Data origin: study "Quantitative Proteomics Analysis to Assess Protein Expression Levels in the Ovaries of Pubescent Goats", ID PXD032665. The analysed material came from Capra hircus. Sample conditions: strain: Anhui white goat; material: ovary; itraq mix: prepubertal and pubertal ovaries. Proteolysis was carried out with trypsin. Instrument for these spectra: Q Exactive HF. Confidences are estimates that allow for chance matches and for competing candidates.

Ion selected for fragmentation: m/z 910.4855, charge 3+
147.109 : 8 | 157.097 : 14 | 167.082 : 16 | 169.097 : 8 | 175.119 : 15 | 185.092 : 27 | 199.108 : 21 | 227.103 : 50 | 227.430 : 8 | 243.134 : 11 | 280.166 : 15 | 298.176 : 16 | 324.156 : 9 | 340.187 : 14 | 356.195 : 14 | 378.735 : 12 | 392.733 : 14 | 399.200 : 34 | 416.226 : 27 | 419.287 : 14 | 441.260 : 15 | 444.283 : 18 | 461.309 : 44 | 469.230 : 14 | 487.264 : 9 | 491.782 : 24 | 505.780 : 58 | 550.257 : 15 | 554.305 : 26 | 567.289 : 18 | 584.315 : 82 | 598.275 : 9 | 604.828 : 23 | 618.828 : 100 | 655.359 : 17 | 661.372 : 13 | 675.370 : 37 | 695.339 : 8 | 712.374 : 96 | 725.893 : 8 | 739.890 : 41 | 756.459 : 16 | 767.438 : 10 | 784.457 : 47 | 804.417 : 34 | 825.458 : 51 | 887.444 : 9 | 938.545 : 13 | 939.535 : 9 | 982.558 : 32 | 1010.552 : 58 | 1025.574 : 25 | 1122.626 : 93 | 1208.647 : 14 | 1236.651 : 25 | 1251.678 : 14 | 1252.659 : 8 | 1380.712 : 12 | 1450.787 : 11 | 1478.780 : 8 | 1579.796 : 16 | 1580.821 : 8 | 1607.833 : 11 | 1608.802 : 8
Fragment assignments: 157.097 -> internal PS-CO | 167.082 -> internal PS-H2O | 169.097 -> internal AP | 175.119 -> y1 | 185.092 -> internal PS | 199.108 -> internal PE-CO | 227.103 -> internal PE | 243.134 -> internal EL | 280.166 -> internal PSL-H2O | 298.176 -> internal PSL | 324.156 -> internal PPE | 340.187 -> internal PEL | 392.733 -> b4^2+ | 399.200 -> y4-NH3 | 416.226 -> y4 | 441.260 -> b5^2+ | 461.309 -> b1 | 469.230 -> internal EPEL | 487.264 -> y5 | 505.780 -> b6^2+ | 554.305 -> b7^2+ | 567.289 -> y6-NH3 | 584.315 -> y6 | 598.275 -> internal PELEE | 618.828 -> b8^2+ | 655.359 -> y7 | 675.370 -> b9^2+ | 695.339 -> y8-NH3 | 712.374 -> y8 | 739.890 -> b10^2+ | 767.438 -> b4-NH3 | 784.457 -> b4 | 804.417 -> b11^2+ | 825.458 -> y9 | 887.444 -> b13-H2O^2+ | 938.545 -> y10 | 982.558 -> a6 | 1010.552 -> b6 | 1025.574 -> y11 | 1122.626 -> y12 | 1236.651 -> b8 | 1251.678 -> y13 | 1380.712 -> y14 | 1450.787 -> a10 | 1478.780 -> b10 | 1607.833 -> b11
Leading candidate: [iTRAQ8plex]-RPPEPEPELEEPSLLGAPAPSGR (confidence 0.99)
Precursor error: +0.3 ppm; Share of listed intensity explained: 85%; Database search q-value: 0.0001; From protein: Ribosome biogenesis protein BOP1 (BOP1, A0A452EH86); Species: Capra hircus; Measured neutral mass: 2728.435 Da; Order not shown by the fragments: P2-E4, P20-G22